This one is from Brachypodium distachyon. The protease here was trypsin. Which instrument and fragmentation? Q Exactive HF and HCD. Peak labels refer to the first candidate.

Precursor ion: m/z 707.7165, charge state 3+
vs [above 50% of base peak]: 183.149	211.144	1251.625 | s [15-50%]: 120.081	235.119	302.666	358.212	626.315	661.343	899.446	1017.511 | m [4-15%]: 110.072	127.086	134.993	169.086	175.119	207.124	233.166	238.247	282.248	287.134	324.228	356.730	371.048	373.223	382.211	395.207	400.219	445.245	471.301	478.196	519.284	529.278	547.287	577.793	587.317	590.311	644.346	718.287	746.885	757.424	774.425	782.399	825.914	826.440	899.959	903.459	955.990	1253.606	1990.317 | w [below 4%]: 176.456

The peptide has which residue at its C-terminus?
Arginine (R).

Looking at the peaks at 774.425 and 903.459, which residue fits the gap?
Observed 129.034, residue mass 129.043, matched to glutamate (E).

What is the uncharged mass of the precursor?
It is 2120.128 Da, since (m/z − 1.00728) × 3 gives that value.

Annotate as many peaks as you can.
175.119: y1; 590.311: y5; 661.343: y6; 774.425: y7; 903.459: y8; 1017.511: y9; 577.793: y10²⁺; 1251.625: y11; 626.315: y11²⁺; 746.885: y14²⁺; 782.399: y15²⁺; 825.914: y16²⁺; 899.446: y17²⁺; 955.990: y18²⁺; 211.144: b2; 324.228: b3; 471.301: b4; 757.424: b8; 183.149: a2; 207.124: PH-CO internal; 235.119: PH internal; 287.134: SAAG internal; 358.212: PLF internal; 445.245: PLFS internal; 587.317: PLFSAA internal; 110.072: immonium H; 120.081: immonium F

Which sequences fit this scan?
1. IPLFSAAGLPHNEIAAQICR (confidence 99%)

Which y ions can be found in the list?
y1, y5, y6, y7, y8, y9, y10, y11, y14, y15, y16, y17 and y18.